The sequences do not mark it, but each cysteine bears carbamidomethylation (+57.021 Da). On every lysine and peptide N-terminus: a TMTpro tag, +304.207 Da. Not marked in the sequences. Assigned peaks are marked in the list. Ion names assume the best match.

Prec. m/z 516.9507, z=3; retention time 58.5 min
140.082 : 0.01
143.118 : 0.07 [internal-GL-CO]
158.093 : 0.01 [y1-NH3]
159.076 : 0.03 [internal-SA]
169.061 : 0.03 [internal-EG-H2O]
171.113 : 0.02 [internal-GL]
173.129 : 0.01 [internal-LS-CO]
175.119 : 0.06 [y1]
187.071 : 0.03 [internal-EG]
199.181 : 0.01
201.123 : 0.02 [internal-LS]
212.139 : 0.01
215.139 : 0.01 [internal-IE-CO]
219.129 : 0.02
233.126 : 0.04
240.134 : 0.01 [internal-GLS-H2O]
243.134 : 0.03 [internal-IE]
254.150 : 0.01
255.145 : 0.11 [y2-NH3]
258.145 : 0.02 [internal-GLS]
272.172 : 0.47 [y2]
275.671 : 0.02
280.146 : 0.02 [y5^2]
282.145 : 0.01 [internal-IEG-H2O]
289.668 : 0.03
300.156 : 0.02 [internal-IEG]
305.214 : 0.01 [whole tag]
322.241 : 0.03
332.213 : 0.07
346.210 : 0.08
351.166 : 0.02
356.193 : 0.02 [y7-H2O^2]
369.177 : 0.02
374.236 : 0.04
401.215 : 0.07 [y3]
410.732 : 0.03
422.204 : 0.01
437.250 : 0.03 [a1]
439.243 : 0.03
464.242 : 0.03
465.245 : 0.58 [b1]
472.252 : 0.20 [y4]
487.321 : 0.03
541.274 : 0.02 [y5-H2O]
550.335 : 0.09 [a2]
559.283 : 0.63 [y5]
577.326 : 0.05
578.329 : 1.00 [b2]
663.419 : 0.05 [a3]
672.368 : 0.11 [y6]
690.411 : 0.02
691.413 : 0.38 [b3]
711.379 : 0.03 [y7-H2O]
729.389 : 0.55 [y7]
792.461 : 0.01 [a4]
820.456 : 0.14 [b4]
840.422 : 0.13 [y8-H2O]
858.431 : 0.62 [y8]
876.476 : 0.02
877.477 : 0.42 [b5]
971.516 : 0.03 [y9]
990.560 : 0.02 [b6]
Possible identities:
1) CLIEGLSAEPR [very strong, 99%]
Error: +0.0 ppm | Bond coverage: 10 of 10 | Taxon: Mus musculus | Termini: one end was not made by the enzyme | Order not shown by the fragments: none

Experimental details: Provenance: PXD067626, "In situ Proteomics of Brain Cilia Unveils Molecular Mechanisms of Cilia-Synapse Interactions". Sample species: Mus musculus. Sample conditions: extract: streptavidin-enriched biotinylated proteins; fraction: fraction 5. Enzyme: trypsin. Ion dissociation was performed by HCD.